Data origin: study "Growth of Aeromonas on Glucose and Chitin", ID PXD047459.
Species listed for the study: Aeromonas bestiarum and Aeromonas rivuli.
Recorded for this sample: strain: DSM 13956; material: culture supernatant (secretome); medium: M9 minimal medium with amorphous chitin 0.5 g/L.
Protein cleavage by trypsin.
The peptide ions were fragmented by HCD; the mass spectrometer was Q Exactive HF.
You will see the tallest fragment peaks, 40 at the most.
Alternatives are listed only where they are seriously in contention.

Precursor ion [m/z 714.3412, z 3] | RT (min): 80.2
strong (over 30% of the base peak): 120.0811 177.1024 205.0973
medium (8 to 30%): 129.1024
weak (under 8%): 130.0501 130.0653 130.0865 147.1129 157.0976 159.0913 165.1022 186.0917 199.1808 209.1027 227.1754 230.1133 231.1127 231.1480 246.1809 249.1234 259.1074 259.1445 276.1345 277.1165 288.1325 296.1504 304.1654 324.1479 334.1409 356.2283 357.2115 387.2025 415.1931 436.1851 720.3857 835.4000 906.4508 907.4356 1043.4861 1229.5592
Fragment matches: 147.11 y1 +K; 246.18 y2 +V; 720.39 y7; 906.45 y9 +AD; 205.10 b2 +GF; 334.14 b3 +E; 129.10 y1-H2O; 130.09 y1-NH3; 356.23 y3-H2O; 357.21 y3-NH3; 177.10 a2; 157.10 int. GV; 209.10 int. HA; 230.11 int. TQ; 249.12 int. FE-CO; 259.11 int. FE-H2O; 276.13 int. FQ; 277.12 int. FE; 296.15 int. WH-CO; 304.17 int. FGV; 324.15 int. WH; 120.08 immonium F; 159.09 immonium W
ID: GFEFGVFQWHADGTSTQVK, very likely
Chemical formula: C99H137N25O29
Explained intensity: 88%
Bonds covered: 6 of 18
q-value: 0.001
Measured neutral mass: 2140.002 Da
Stretches of unproven order: G1-F2, F4-H10, A11-D12, G13-Q17